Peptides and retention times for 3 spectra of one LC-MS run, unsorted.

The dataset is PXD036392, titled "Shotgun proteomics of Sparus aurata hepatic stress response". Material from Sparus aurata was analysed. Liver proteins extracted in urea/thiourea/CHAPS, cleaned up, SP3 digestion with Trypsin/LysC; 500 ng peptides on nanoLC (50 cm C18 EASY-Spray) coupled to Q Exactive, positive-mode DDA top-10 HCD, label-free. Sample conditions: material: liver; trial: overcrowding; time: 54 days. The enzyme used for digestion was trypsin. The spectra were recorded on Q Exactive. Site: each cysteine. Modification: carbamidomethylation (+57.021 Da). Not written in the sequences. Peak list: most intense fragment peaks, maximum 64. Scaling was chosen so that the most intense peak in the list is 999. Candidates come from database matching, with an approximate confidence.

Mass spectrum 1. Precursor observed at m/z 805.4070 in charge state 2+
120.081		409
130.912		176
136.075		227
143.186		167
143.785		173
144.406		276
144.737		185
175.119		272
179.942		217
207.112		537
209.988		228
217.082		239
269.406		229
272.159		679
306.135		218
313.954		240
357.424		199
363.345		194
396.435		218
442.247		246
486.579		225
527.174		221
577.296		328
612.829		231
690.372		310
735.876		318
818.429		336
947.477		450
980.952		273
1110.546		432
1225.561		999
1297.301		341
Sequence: TGLIDYEQLETTAR (confidence 0.99)
Assignments: {"1225.561": "y(10)", "272.159": "b(3)", "947.477": "y(8)", "1110.546": "y(9)", "818.429": "y(7)", "577.296": "y(5)", "690.372": "y(6)", "175.119": "y(1)", "136.075": "immonium Y"}
Eluted at 97.3 min

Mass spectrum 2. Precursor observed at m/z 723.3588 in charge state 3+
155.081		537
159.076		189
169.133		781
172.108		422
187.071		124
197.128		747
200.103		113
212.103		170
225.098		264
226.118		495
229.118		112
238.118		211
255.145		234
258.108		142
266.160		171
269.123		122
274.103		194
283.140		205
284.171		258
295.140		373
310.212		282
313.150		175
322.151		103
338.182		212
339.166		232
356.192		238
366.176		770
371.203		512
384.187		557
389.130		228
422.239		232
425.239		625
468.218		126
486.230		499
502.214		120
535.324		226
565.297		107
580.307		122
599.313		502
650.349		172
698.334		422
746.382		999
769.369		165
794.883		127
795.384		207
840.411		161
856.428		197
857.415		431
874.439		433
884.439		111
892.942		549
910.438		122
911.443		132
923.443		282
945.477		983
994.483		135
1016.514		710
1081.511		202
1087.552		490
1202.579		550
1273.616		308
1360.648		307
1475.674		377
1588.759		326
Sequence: TGPGAPVLDSADAAAQFIDSHK (confidence 0.99)
Assignments: {"746.382": "y(6)", "945.477": "y(8)", "169.133": "int(PV-28)", "366.176": "b(5)-18", "197.128": "int(PV)", "1016.514": "y(9)", "425.239": "int(PVLD)", "384.187": "b(5)", "1202.579": "y(11)", "892.942": "y(17)(2+)", "155.081": "int(GP)", "371.203": "y(3)", "599.313": "y(5)", "486.230": "y(4)", "226.118": "int(PGA)", "1087.552": "y(10)", "874.439": "y(7)", "857.415": "y(7)-17", "172.108": "int(AQ-28)", "1475.674": "y(14)", "295.140": "b(4)-18", "1588.759": "y(15)", "1273.616": "y(12)", "1360.648": "y(13)", "310.212": "int(PVL)", "225.098": "int(SH)", "284.171": "y(2)", "356.192": "a(5)", "422.239": "int(PGAPV)", "389.130": "int(DSAD)", "535.324": "int(PGAPVL)", "238.118": "b(3)-18", "795.384": "y(15)(2+) isotope", "283.140": "int(GPGA)", "1081.511": "b(12)", "856.428": "y(7)-18", "274.103": "int(DSA)", "159.076": "b(2)", "313.150": "b(4)", "266.160": "y(2)-18", "212.103": "int(GPG)", "258.108": "int(ADA)", "794.883": "y(15)(2+)", "468.218": "y(4)-18", "187.071": "int(AD)", "580.307": "b(7)", "200.103": "int(AQ)", "229.118": "int(LD)"}
Eluted at 116.1 min

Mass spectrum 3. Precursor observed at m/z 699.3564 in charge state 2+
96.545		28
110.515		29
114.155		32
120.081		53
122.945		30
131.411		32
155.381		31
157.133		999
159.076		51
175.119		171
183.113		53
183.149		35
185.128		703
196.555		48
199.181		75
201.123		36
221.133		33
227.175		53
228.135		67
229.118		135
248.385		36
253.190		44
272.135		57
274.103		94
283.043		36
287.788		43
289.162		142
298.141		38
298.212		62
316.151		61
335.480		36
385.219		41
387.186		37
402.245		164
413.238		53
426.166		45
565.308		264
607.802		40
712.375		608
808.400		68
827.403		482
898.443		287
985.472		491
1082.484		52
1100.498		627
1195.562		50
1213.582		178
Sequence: ALLDSADFYINR (confidence 0.99)
Assignments: {"157.133": "a(2)", "185.128": "b(2)", "1100.498": "y(9)", "712.375": "y(5)", "985.472": "y(8)", "827.403": "y(6)", "898.443": "y(7)", "565.308": "y(4)", "1213.582": "y(10)", "175.119": "y(1)", "402.245": "y(3)", "289.162": "y(2)", "229.118": "int(LD)", "274.103": "int(DSA)", "199.181": "int(LL-28)", "228.135": "int(IN)", "298.212": "b(3)", "316.151": "int(LDS)", "272.135": "y(2)-17", "413.238": "b(4)", "227.175": "int(LL)", "120.081": "immonium F", "1082.484": "y(9)-18", "159.076": "int(SA)", "1195.562": "y(10)-18", "426.166": "int(DFY)", "385.219": "y(3)-17", "298.141": "int(LDS-18)", "387.186": "int(LDSA)", "201.123": "int(LD-28)"}
Eluted at 110.2 min